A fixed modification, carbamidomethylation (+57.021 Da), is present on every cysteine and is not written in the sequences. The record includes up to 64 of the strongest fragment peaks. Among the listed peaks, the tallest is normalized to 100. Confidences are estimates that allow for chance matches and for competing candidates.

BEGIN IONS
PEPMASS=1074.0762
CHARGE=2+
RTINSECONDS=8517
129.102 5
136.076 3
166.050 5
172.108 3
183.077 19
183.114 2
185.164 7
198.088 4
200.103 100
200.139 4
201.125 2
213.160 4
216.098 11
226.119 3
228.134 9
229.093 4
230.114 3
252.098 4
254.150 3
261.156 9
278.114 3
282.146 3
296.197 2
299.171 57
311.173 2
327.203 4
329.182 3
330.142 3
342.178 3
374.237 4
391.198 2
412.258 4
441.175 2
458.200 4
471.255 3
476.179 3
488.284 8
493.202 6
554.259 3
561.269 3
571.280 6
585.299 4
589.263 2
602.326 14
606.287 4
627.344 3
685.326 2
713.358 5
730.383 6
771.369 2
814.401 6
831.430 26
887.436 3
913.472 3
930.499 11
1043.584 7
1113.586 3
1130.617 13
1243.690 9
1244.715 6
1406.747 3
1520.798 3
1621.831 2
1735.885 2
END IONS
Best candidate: AQVINTNYLSLVTQNNLNK - secure, 99%
Mods: none
Calculated mass: 2146.1382 Da
Precursor mass error: -0.2 ppm
Observed mass: 2146.138 Da
Assignments: {"y2": 261.156, "y3": 374.237, "y4": 488.284, "y5": 602.326, "y6": 730.383, "y7": 831.430, "y8": 930.499, "y9": 1043.584, "y10": 1130.617, "y11": 1243.690, "y12": 1406.747, "y13": 1520.798, "y14": 1621.831, "y15": 1735.885, "b2": 200.103, "b3": 299.171, "b4": 412.258, "b6": 627.344, "y1-H2O": 129.102, "y4-NH3": 471.255, "y5-NH3": 585.299, "y6-NH3": 713.358, "y7-NH3": 814.401, "y8-NH3": 913.472, "y10-NH3": 1113.586, "b2-NH3": 183.077, "b3-NH3": 282.146, "b8-NH3": 887.436, "a2": 172.108, "LS-H2O internal": 183.114, "VI-CO internal": 185.164, "NT-H2O internal": 198.088, "QV-CO internal": 200.139, "LS internal": 201.125, "VI internal": 213.160, "NT internal": 216.098, "QV internal": 228.134, "NN internal": 229.093, "TQ internal": 230.114, "NY internal": 278.114, "INT-H2O internal": 311.173, "VIN internal": 327.203, "INT internal": 329.182, "NTN internal": 330.142, "NNL internal": 342.178, "NYL internal": 391.198, "TQNN internal": 458.200, "NTNY internal": 493.202, "imm Y": 136.076}

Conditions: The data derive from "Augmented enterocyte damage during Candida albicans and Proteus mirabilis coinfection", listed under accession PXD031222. Species listed for the study: Candida albicans and Proteus mirabilis HI4320. The sample: strain: HI4320; medium: KBM cell culture medium; treatment: none (unconditioned medium); time: 5 h. Proteins were cut into peptides with trypsin. MS instrument: Q Exactive HF.